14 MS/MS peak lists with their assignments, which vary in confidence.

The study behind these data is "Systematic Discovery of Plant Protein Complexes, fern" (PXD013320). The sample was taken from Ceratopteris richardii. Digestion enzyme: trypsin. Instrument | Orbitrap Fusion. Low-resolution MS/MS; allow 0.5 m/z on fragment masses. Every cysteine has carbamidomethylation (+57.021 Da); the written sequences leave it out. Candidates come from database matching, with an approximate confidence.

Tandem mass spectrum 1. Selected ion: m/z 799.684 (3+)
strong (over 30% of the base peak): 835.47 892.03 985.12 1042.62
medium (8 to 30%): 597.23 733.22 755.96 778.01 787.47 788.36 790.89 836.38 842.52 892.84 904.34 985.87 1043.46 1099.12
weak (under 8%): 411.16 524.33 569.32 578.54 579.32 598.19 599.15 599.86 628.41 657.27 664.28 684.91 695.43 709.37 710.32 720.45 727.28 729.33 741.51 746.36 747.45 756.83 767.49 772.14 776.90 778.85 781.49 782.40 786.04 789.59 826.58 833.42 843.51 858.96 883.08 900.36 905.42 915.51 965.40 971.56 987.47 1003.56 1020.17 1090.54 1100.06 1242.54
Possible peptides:
1) EALDWLDDNQSADKEDFEEK, 0.90
Species: Ceratopteris richardii; Order not shown by the fragments: E1-A2, N9-K20
Marked peaks:
ion	m/z
y12^2	720.45
y13^2	778.01
y14^2	835.47
y15^2	892.03
y16^2	985.12
y17^2	1042.62
y18^2	1099.12
y18^3	733.22
b4-H2O	411.16
b5-H2O	597.23
b6-H2O	710.32
b5-H2O iso1	598.19

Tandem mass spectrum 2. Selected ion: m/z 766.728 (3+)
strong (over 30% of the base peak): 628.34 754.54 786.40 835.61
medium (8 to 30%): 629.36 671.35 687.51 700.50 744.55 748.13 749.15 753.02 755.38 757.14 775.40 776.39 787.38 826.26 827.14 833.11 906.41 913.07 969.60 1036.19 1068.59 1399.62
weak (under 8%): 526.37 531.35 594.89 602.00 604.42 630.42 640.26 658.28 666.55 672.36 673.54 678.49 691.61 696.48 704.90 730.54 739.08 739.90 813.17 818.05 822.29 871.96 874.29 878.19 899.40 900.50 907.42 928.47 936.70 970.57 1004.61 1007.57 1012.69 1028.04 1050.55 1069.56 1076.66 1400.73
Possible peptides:
1) VTILVNEAEVSDEIDPVEAQK, 0.60
2) VTIIVNEAEVSDEIDPVEAQK, 0.30
Mass alone cannot separate the I and L versions.
Marked peaks for the first candidate:
ion	m/z
y6	671.35
y7	786.40
y8	899.40
b5	526.37
b9	969.60
b10	1068.59
b13	1399.62
b13^2	700.50
b14^2	757.14
b19^2	1012.69
b20^2	1076.66
b10-H2O	1050.55
b14-H2O^2	748.13
y6 iso1	672.36
y7 iso1	787.38
y8 iso1	900.50
b9 iso1	970.57
b10 iso1	1069.56
b13 iso1	1400.73

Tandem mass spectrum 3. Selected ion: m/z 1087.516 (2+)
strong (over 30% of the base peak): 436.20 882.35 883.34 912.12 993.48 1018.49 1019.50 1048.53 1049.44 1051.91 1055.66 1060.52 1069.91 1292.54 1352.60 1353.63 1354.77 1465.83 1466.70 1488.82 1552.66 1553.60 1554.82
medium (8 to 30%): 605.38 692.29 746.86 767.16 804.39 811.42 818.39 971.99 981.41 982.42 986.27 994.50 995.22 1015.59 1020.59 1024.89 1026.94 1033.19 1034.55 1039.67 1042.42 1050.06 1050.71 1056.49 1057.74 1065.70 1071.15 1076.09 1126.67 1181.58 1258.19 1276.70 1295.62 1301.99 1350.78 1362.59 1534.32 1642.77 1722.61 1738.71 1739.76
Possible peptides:
1) TSYGNVSLGNVTVDM[Oxidation]AIGGM[Oxidation]R, 0.99
Species: Ceratopteris richardii; Order not shown by the fragments: T1-Y3, G4-V6, V11-T12, D14-I17, G18-R21
Marked peaks:
ion	m/z
y4	436.20
y8	882.35
y9	981.41
y11	1181.58
y12	1295.62
y13	1352.60
y14	1465.83
y15	1552.66
y18^2	912.12
b10	993.48
b13	1292.54
b17	1738.71
b6-NH3	605.38
b7-NH3	692.29
b8-H2O	804.39
y8 iso1	883.34
b10 iso1	994.50
y13 iso1	1353.63
y15 iso1	1553.60
b17 iso1	1739.76

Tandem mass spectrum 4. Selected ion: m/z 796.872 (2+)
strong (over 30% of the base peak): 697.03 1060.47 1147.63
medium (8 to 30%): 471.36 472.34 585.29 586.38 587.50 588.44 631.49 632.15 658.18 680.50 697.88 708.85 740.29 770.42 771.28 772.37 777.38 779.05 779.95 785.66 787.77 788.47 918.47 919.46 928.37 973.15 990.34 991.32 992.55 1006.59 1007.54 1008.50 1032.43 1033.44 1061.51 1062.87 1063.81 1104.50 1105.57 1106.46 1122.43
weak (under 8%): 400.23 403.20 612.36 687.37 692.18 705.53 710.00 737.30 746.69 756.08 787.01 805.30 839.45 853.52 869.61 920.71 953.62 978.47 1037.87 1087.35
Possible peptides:
1) EGSESANFWNPLGGK, 0.90
Species: Ceratopteris richardii; Order not shown by the fragments: E1-E4, S5-A6, P11-K15
Marked peaks:
ion	m/z
y5	471.36
y6	585.29
y7	771.28
y8	918.47
y9	1032.43
b4	403.20
b10	1122.43
b7-NH3	658.18
b8-NH3	805.30
b9-H2O	990.34
b10-H2O	1104.50
precursor-H2O^2	787.77
y5 iso1	472.34
y7 iso1	772.37

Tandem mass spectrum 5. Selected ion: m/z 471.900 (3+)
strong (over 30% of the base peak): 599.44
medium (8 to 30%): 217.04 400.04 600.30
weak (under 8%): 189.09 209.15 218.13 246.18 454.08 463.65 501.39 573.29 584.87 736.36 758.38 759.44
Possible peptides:
1) SEPVPEKNDGDVK, 0.90
Species: Ceratopteris richardii; Order not shown by the fragments: S1-E2, P3-V4, P5-D11, V12-K13
Marked peaks:
ion	m/z
y2	246.18
y9^2	501.39
y11^2	599.44
y11^3	400.04
b2	217.04
b11^2	584.87
y7-NH3	758.38
a2	189.09
y7-NH3 iso1	759.44

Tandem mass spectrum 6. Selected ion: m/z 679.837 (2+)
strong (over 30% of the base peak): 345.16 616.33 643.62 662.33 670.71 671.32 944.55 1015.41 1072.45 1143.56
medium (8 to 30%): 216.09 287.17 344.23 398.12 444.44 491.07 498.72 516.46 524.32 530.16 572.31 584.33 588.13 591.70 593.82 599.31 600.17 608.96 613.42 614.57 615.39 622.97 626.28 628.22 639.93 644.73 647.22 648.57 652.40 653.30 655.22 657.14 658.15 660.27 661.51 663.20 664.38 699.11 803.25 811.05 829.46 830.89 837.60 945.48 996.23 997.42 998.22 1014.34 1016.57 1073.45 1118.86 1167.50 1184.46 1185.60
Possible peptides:
1) NTAGADGEQAVAVR, 0.99
Species: Ceratopteris richardii; Order not shown by the fragments: G7-V11, A12-V13
Marked peaks:
ion	m/z
y3	345.16
y8	829.46
y9	944.55
y10	1015.41
y11	1072.45
y12	1143.56
y12^2	572.31
y13^2	622.97
b2	216.09
b3	287.17
b4	344.23
b6	530.16
b11	1014.34
b13	1184.46
y6-NH3	626.28
b5-NH3	398.12
b8-NH3	699.11
b13-NH3	1167.50
y10-H2O or b11-NH3	997.42
precursor-H2O^2	670.71
y10 iso1	1016.57
y11 iso1	1073.45

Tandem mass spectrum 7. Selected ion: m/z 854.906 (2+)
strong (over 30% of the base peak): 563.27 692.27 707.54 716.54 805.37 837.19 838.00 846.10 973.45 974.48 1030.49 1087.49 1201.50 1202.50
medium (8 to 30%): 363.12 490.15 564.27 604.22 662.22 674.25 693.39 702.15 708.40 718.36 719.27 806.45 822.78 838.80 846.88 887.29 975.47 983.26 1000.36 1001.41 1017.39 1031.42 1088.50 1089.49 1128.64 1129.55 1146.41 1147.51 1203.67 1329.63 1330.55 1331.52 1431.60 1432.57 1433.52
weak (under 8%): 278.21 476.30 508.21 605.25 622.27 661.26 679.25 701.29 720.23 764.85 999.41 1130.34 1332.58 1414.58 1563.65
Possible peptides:
1) YNTENGGPALESLTDK, 0.99
Species: Ceratopteris richardii; Order not shown by the fragments: Y1-N2, P8-A9, T14-K16
Marked peaks:
ion	m/z
y3	363.12
y4	476.30
y5	563.27
y6	692.27
y7	805.37
y9	973.45
y10	1030.49
y11	1087.49
y12	1201.50
y13	1330.55
y14	1431.60
y14^2	716.54
b2	278.21
b4	508.21
b5	622.27
b6	679.25
b10	1017.39
b11	1146.41
y6-H2O	674.25
y14-NH3	1414.58
b4-H2O	490.15
b5-H2O	604.22
b6-H2O	661.26
b6-NH3	662.22
b7-H2O	718.36
b7-NH3	719.27
b9-NH3	887.29
b10-H2O	999.41
b10-NH3	1000.36
b13-NH3	1329.63
precursor-H2O^2	846.10
y5 iso1	564.27
y6 iso1	693.39
b7-NH3 iso1	720.23
y7 iso1	806.45
y9 iso1	974.48
b10-NH3 iso1	1001.41
y11 iso1	1088.50
b11 iso1	1147.51
y12 iso1	1202.50
y13 iso1	1331.52
y14 iso1	1432.57

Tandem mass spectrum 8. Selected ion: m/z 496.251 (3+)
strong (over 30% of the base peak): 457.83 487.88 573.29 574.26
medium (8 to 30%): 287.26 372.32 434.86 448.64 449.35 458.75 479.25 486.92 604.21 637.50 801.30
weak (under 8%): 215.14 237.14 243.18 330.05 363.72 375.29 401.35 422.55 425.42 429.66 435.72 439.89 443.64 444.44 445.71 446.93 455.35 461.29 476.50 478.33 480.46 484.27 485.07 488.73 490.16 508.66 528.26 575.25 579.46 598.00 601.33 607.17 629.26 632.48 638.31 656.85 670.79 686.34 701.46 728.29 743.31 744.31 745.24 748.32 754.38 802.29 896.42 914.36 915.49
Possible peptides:
1) RLEETDGLPEAEK, 0.99
Species: Ceratopteris richardii; Order not shown by the fragments: R1-E4, P9-E12
Marked peaks:
ion	m/z
y5	573.29
y5^2	287.26
y6	686.34
y7	743.31
y7^2	372.32
y8^2	429.66
b4	528.26
b5	629.26
b6	744.31
b7	801.30
b8	914.36
b8^2	457.83
b12^2	670.79
b8-H2O	896.42
b8-H2O^2	448.64
y5 iso1	574.26
b6 iso1	745.24
b7 iso1	802.29
b8 iso1	915.49

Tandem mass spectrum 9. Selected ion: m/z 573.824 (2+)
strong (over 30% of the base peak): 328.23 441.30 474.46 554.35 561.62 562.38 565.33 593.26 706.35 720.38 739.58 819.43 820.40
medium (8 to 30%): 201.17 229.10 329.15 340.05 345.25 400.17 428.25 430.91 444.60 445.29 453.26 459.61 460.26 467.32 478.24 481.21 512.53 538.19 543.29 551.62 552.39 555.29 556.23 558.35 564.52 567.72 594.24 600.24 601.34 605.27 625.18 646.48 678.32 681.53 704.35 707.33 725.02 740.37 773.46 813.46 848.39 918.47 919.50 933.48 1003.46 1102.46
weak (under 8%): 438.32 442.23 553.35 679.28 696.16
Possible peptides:
1) DLVLIDPYAK, 0.99
Species: Ceratopteris richardii; Order not shown by the fragments: D1-L2, P7-K10
Marked peaks:
ion	m/z
y4	478.24
y5	593.26
y6	706.35
y7	819.43
y8	918.47
b2	229.10
b3	328.23
b4	441.30
b5	554.35
y4-H2O	460.26
a2 or y2-NH3	201.17
b4 iso1	442.23
y5 iso1	594.24
y6 iso1	707.33
y7 iso1	820.40
y8 iso1	919.50

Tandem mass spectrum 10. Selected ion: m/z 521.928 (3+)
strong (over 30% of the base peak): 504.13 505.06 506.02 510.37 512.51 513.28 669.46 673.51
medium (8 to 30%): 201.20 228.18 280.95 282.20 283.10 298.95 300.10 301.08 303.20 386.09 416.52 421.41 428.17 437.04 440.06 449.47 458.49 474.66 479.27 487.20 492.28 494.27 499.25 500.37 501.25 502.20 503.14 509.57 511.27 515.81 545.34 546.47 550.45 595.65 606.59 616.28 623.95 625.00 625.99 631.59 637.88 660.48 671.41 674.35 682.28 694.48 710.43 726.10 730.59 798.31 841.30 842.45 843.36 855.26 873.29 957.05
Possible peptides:
1) SLVM[Oxidation]EAEATAELQR, 0.90
Species: Ceratopteris richardii; Order not shown by the fragments: S1-L2, M4-T9, E11-L12, Q13-R14
Marked peaks:
ion	m/z
y2	303.20
y4	545.34
y5	616.28
y12^2	682.28
b2	201.20
b3	300.10
b9^2	474.66
b10^2	510.37
b12^2	631.59
y12-H2O^2	673.51
b3-H2O	282.20

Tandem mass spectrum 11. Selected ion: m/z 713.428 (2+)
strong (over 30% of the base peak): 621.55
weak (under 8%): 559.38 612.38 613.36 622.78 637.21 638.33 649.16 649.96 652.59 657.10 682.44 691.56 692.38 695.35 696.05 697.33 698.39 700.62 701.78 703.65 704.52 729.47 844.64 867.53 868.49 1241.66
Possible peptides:
1) AIPGGYGLPVLGAIK, 0.60
Marked peaks:
ion	m/z
y7	697.33
y9	867.53
y13^2	621.55
precursor-H2O^2	704.52
y9 iso1	868.49

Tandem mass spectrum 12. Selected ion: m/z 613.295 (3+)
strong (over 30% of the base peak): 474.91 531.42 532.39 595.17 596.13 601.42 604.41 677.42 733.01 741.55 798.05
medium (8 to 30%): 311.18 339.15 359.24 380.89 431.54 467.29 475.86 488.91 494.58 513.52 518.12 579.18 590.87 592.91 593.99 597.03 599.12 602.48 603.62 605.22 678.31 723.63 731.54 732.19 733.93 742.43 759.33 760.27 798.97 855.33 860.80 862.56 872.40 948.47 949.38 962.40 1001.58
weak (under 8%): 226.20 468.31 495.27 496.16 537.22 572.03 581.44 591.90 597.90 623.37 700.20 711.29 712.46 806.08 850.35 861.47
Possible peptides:
1) ENIQEYISTHYTPSR, 0.99
Order not shown by the fragments: E5-Y6, Y11-T12, P13-R15
Marked peaks:
ion	m/z
y3	359.24
y5	623.37
y6^2	380.89
y7	861.47
y7^2	431.54
y8	948.47
y8^2	474.91
y9^2	531.42
y11^2	677.42
y12^2	741.55
y13^2	798.05
y14^2	855.33
b2-H2O	226.20
b3-H2O	339.15
b4-H2O	467.29
b6-H2O	759.33
b7-H2O	872.40
b12-H2O^2	731.54
b4-H2O iso1	468.31

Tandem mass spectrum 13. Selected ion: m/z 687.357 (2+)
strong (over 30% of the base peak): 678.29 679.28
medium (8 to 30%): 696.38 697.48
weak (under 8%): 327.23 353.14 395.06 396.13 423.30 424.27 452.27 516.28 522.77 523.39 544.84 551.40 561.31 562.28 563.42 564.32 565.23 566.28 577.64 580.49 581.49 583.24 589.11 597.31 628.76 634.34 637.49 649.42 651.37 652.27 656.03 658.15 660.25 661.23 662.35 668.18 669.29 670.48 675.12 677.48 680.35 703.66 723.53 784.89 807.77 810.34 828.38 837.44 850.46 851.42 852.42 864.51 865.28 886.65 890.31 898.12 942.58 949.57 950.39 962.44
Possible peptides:
1) NIQQLVNPGYEV, 0.90
Species: Ceratopteris richardii; Order not shown by the fragments: N1-L5, P8-V12
Marked peaks:
ion	m/z
y5	564.32
b5	597.31
b6	696.38
b7	810.34
y6-H2O	660.25
y6-NH3	661.23
b6 iso1	697.48

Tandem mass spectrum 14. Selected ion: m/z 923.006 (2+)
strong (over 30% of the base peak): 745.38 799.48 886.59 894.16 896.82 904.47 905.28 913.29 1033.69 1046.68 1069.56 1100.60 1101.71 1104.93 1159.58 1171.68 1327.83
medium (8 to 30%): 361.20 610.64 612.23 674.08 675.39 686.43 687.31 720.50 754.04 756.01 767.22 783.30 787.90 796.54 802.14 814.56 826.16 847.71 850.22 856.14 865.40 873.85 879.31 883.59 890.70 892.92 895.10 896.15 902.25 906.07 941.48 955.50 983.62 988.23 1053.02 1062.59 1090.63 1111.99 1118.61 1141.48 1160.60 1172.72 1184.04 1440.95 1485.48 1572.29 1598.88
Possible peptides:
1) WAM[Oxidation]LGVAGMLIPDLLTK, 0.98
Order not shown by the fragments: W1-M3, G5-V6, G8-L10, P12-L14, L15-K17
Marked peaks:
ion	m/z
y3	361.20
y6	686.43
y7	799.48
y10	1100.60
y11	1171.68
y13	1327.83
y14	1440.95
b7	745.38
b11	1159.58
y10 iso1	1101.71
b11 iso1	1160.60
y11 iso1	1172.72